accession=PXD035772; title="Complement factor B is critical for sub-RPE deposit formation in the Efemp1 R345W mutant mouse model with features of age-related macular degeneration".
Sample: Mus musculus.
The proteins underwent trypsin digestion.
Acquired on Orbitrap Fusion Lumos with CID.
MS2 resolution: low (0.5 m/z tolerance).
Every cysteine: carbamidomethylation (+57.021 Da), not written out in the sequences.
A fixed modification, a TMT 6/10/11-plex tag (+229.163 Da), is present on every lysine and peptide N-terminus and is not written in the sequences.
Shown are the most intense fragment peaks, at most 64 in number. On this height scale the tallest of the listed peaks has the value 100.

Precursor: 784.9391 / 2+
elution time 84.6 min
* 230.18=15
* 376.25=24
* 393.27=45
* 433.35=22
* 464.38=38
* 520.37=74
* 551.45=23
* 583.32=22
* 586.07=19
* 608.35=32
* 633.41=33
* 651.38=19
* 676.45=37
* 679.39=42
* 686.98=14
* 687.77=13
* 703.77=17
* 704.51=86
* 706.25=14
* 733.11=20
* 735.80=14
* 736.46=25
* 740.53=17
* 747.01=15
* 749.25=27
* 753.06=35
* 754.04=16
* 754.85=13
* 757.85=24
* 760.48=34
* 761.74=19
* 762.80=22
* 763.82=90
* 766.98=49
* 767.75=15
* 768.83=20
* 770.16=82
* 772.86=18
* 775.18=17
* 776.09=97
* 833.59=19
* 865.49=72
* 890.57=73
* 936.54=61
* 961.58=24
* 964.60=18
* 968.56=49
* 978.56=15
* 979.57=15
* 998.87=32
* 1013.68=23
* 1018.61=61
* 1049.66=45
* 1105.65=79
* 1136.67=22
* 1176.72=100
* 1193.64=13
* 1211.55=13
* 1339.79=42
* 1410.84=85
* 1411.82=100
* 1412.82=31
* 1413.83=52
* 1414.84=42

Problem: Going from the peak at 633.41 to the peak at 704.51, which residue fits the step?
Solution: With a residue mass of 71.04, alanine (A) matches the gap of 71.10.

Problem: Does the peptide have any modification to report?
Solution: No.

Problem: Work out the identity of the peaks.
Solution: 376.25 = y1 | 433.35 = y2 | 520.37 = y3 | 633.41 = y4 | 704.51 = y5 | 833.59 = y6 | 890.57 = y7 | 961.58 = y8 | 1018.61 = y9 | 1105.65 = y10 | 1176.72 = y11 | 393.27 = b1 | 464.38 = b2 | 551.45 = b3 | 608.35 = b4 | 679.39 = b5 | 736.46 = b6 | 865.49 = b7 | 936.54 = b8 | 1049.66 = b9 | 1136.67 = b10 | 1193.64 = b11 | 651.38 = a5 | 776.09 = p-H2O++

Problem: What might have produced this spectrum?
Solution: YASGAGEALSGK (0.99)

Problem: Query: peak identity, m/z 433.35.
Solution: m/z 433.35 corresponds to y2, i.e. the last 2 residues (GK), charge 1+.